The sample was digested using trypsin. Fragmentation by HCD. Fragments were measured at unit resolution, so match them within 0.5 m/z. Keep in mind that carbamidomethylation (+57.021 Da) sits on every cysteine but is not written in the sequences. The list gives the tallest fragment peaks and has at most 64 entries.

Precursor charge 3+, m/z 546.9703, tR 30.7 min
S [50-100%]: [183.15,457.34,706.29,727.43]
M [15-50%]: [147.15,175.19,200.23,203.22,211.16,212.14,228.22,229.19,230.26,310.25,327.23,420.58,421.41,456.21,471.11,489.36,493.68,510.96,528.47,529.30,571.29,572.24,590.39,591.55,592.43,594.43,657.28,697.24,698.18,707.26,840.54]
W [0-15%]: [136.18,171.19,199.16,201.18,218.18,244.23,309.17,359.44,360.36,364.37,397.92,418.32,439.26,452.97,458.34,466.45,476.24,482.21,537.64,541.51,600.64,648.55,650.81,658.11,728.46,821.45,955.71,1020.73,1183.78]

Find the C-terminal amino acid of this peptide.
K = lysine.

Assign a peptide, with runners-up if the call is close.
KVVEYNAQLHPAAAK 0.98

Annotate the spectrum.
136.18 Y immonium, 147.15 y_1, 200.23 a_2, 211.16 b_2-17, 218.18 y_2, 228.22 b_2, 310.25 b_3-17 or b_5^2, 327.23 b_3, 360.36 y_4, 418.32 y_8^2, 439.26 b_4-17 or y_5-18, 457.34 y_5, 458.34 y_5 isotope, 510.96 y_10^2, 594.43 y_6, 706.29 y_13^2, 1020.73 y_10, 1183.78 y_11

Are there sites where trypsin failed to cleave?
1, on the C-terminal side of K1.